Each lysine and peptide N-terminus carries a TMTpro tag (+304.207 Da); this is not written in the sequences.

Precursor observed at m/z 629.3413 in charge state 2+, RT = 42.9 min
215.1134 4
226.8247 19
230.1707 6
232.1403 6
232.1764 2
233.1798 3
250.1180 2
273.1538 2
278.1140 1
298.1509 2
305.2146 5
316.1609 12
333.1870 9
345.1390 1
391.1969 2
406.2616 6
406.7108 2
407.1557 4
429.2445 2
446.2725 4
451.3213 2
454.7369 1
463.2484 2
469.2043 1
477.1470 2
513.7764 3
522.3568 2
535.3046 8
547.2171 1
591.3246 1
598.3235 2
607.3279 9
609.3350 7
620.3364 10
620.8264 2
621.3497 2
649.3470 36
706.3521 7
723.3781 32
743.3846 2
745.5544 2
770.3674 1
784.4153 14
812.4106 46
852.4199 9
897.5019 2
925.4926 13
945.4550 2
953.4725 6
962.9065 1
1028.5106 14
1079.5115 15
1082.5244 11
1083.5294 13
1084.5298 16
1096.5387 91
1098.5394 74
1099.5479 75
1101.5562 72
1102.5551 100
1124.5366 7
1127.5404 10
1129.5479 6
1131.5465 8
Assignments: 232.1403 -> y2 +GR | 333.1870 -> y3 +T | 446.2725 -> y4 +I | 609.3350 -> y5 +Y | 723.3781 -> y6 +N | 852.4199 -> y7 +E | 406.2616 -> b1 +T | 535.3046 -> b2 +E | 649.3470 -> b3 +N | 812.4106 -> b4 +Y | 925.4926 -> b5 +I | 215.1134 -> y2-NH3 | 316.1609 -> y3-NH3 | 429.2445 -> y4-NH3 | 591.3246 -> y5-H2O | 706.3521 -> y6-NH3 | 621.3497 -> a3 | 784.4153 -> a4 | 897.5019 -> a5 | 620.3364 -> precursor-H2O++ | 620.8264 -> precursor-NH3++ | 391.1969 -> internal-NYI | 407.1557 -> internal-ENY | 305.2146 -> intact tag
Peptide call: TENYITGR (99%)
Mods: only the fixed ones; Precursor mass error: -0.4 ppm; Bonds covered: 6 of 7; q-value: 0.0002; From protein: Phosphate import ATP-binding protein PstB (pstB, Q6MMH0); Stretches of unproven order: G7-R8

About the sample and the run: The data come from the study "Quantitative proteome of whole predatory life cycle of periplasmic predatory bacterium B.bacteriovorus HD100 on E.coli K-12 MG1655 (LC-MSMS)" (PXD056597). This sample is of Bdellovibrio bacteriovorus HD100 origin. Conditions of this sample: strain: HD100 and K-12 MG1655; material: cell pellet; genotype: wild type; medium: Ca/HEPES buffer. Proteins were digested with trypsin. For these measurements the instrument was Orbitrap Fusion Lumos.